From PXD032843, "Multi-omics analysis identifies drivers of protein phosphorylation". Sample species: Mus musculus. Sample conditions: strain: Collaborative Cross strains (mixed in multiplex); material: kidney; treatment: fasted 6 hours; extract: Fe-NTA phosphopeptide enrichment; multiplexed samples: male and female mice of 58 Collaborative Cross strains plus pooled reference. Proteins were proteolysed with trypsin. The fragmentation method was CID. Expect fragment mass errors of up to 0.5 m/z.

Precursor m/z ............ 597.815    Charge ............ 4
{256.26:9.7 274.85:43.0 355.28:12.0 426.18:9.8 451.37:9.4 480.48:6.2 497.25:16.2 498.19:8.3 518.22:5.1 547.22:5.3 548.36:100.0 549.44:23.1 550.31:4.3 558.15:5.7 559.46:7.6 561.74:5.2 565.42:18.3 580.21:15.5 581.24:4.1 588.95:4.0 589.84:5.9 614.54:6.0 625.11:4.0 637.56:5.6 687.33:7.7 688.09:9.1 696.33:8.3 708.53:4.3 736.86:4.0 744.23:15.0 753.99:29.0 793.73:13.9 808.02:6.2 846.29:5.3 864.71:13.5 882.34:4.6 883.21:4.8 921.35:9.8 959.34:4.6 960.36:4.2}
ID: (+42.01)-AAAVAAAGAGEPLS(+79.97)PEELLPK(+304.21) (confidence 99%)
Chemical formula: C97[13C]7H172N23[15N]2O36P; Monoisotopic mass: 2387.2310 Da; Cleavages seen: 11 of 20; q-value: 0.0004; Species: Mus musculus
Peak labels:
* 548.36 = y2
* 274.85 = y2^2+
* 753.99 = y10^2+
* 549.44 = y2 iso1
* 565.42 = y7^2+
* 497.25 = b6
* 864.71 = b18^2+
* 355.28 = b4
* 426.18 = b5
* 921.35 = b19^2+
* 256.26 = b3
* 451.37 = y1
* 696.33 = b9
* 808.02 = b17^2+